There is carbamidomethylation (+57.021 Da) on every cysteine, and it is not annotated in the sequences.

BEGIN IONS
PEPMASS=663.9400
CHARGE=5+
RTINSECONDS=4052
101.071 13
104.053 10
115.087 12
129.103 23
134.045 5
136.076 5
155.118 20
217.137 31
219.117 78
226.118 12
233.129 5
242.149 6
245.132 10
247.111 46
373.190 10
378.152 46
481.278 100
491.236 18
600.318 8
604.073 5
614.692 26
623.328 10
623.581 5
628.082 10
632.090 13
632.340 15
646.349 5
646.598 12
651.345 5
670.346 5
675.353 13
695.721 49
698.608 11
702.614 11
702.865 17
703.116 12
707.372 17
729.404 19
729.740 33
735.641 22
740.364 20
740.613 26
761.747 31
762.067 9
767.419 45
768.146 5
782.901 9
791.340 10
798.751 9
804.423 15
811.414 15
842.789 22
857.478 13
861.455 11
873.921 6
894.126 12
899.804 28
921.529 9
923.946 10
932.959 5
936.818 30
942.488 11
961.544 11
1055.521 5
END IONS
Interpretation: M(ox)VMIQDGPQNTGADKPLRITGDPYKVQQAK
ID confidence: fairly high, 85%
Other possibilities: other [very low, 15%]
Molecular formula: C142H235N41O46S2
Calculated monoisotopic mass: 3314.6751 Da
Error: -3.5 ppm
Source protein: Far upstream element-binding protein 1 (FUBP1, Q96AE4)
Protein's organism: Homo sapiens
Peak annotations:
- immonium Q, 101.071
- immonium M, 104.053
- y1-H2O+, 129.103
- immonium Y, 136.076
- internal MI-CO, 217.137
- a2+, 219.117
- internal PQ, 226.118
- internal IQ, 242.149
- internal MI, 245.132
- b2+, 247.111
- internal MIQ, 373.190
- b3+, 378.152
- y8++, 481.278
- b4+, 491.236
- y16+++, 614.692
- y19+++, 695.721
- y20+++, 729.404
- y20+++ isotope, 729.740
- y21+++, 767.419
- b7+, 791.340
- y15++, 857.478
- y24+++, 861.455
- y25+++, 899.804
- y16++, 921.529
- y26+++, 942.488
- y8+, 961.544

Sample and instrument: Organism of origin: Homo sapiens. Sample conditions: strain: K562; material: cytoplasmic fraction; extract: total protein; method: nanoLC-MS/MS Q Exactive Plus, data-dependent. The protein sample was treated with trypsin for digestion. Ion dissociation was performed by HCD.